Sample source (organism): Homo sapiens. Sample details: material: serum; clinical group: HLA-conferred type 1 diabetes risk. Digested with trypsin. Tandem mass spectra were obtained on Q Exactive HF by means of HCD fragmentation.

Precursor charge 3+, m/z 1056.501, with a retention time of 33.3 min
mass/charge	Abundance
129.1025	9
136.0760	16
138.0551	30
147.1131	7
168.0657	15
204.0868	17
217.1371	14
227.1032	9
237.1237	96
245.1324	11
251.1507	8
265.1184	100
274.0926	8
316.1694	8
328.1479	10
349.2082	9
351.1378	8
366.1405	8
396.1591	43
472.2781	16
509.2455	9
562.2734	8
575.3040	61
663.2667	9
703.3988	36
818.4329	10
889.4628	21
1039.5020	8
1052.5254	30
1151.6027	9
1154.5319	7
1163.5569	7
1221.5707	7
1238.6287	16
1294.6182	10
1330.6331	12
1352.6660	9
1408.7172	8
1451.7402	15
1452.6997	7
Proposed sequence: TYMLAFDVNDEKNW(+31.99)GLSVYADKPETTK
P(correct): 0.80
Runners-up: none of these - 0.20
Ions assigned: 265.12 -> b2 | 237.12 -> a2 | 575.30 -> y5 | 396.16 -> b3 | 703.40 -> y6 | 1052.53 -> y9 | 889.46 -> y8 | 136.08 -> imm Y | 1238.63 -> y11 | 217.14 -> int. ML-CO | 245.13 -> int. ML | 328.15 -> int. PET | 818.43 -> y7 | 1294.62 -> y22^2 | 349.21 -> y3 | 1151.60 -> y10 | 509.25 -> b4 | 129.10 -> y1-H2O | 227.10 -> int. PE | 316.17 -> int. MLA | 562.27 -> b5-H2O | 147.11 -> y1 | 1163.56 -> y20^2